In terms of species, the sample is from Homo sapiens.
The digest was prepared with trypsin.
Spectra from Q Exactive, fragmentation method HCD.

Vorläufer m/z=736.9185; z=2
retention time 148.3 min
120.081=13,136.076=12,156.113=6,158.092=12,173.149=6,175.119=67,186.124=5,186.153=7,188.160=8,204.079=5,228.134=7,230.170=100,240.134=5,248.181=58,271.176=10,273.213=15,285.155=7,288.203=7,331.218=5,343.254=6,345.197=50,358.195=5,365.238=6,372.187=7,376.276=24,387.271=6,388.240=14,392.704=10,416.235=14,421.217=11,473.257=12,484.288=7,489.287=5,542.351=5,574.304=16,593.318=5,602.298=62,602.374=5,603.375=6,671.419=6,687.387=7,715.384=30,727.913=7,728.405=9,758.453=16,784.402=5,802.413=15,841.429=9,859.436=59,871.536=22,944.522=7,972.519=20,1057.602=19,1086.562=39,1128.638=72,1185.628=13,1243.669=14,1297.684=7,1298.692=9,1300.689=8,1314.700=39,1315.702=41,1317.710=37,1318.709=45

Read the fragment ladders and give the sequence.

Precursor m/z = 736.9185, charge = 2+, neutral mass = 1471.822 Da.

y series, read from the C-terminus, beginning at water plus a proton (19.018):
y1 175.119: +156.101 = R
y2 288.203: +113.084 = L/I
y3 387.271: +99.068 = V
y? 671.419: +284.148 = perhaps Q + R (order unknown)
y? 758.453: +87.034 = S
y? 871.536: +113.083 = L/I
y? 1057.602: +186.066 = perhaps W, or A + D, or E + G (order unknown)
y? 1128.638: +71.036 = A
How far from the last y ion to MH+? 344.19 = D with the terminal +229.16

Reading the b ions from the N-terminus, with a proton (1.007) as the start:
b1 345.197: +344.190 = D with the terminal +229.16
b2 416.235: +71.038 = A
b3 473.257: +57.022 = G
b4 602.298: +129.041 = tentatively E
b5 715.384: +113.086 = L/I
b6 802.413: +87.029 = S
b7 859.436: +57.023 = G
b8 972.519: +113.083 = L/I
b9 1086.562: +114.043 = N
b10 1185.628: +99.066 = V
What is left from the last b ion to MH+ less water: 269.19 = perhaps L/I + R (order unknown)

Partial sequence: [TMT6plex]-DAG<129.041>LSGLNVLR. L is written for L/I.

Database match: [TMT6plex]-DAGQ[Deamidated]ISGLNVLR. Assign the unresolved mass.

129.041: Q[Deamidated], 129.043 by calculation
Whole peptide: calculated 1471.820 Da, measured 1471.822.

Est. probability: 99%
Peak assignments: 158.09: y1-NH3 | 175.12: y1 | 228.13: int. LN | 230.17: cleaved tag | 271.18: y2-NH3 | 285.16: int. GLN | 288.20: y2 | 345.20: b1 | 372.19: int. SGLN | 387.27: y3 | 388.24: a2 | 416.24: b2 | 473.26: b3 | 484.29: y4-NH3 | 574.30: a4 | 602.30: b4 | 671.42: y6 | 687.39: a5 | 715.38: b5 | 727.91: parent-H2O^2 | 728.41: parent-NH3^2 | 758.45: y7 | 784.40: b6-H2O | 802.41: b6 | 841.43: b7-H2O | 859.44: b7 | 871.54: y8 | 944.52: a8 | 972.52: b8 | 1057.60: y10 | 1086.56: b9 | 1128.64: y11 | 1185.63: b10